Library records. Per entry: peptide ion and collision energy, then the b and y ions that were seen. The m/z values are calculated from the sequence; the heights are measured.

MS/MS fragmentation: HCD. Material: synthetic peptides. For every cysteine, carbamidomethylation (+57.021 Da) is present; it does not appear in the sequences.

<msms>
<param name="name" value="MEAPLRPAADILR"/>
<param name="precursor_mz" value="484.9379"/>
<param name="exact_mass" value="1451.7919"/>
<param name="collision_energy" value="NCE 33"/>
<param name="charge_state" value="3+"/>
<mz>596.862 561.343 661.383 261.090 401.287 175.119 755.441 332.127 512.817 456.275 288.203 516.314</mz>
<h>100 62 54 28 18 12 12 5 5 3 1 1</h>
<ion>"y11++" "y10++" "y12++" "b2+" "y3+" "y1+" "y7+" "b3+" "y9++" "y8++" "y2+" "y4+"</ion>
</msms>

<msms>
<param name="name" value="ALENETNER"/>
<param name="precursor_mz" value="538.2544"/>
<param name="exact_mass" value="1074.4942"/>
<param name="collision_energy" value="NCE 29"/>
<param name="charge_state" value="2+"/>
<mz>891.380 762.338 185.128 519.252 648.295 418.204 175.119 502.736 304.162 314.171 446.194 557.257</mz>
<h>100 75 56 42 22 15 7 7 6 5 3 3</h>
<ion>"y7+" "y6+" "b2+" "y4+" "y5+" "y3+" "y1+" "y8++" "y2+" "b3+" "y7++" "b5+"</ion>
</msms>

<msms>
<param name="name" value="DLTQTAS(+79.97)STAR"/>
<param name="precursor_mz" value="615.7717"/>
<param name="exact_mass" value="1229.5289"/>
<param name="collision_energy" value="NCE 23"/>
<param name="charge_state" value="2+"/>
<mz>501.716 773.319 229.118 559.272 884.340 330.166 601.234 1002.425 672.271 1056.425 175.119 451.192 901.378 347.204 246.156 458.225 434.236</mz>
<h>100 78 41 37 34 32 30 28 27 26 15 15 12 11 9 9 7</h>
<ion>"y9++" "y7+" "b2+" "b5+" "b8+" "b3+" "y5+" "y9+" "y6+" "b10+" "y1+" "y8++" "y8+" "y3+" "y2+" "b4+" "y4+"</ion>
</msms>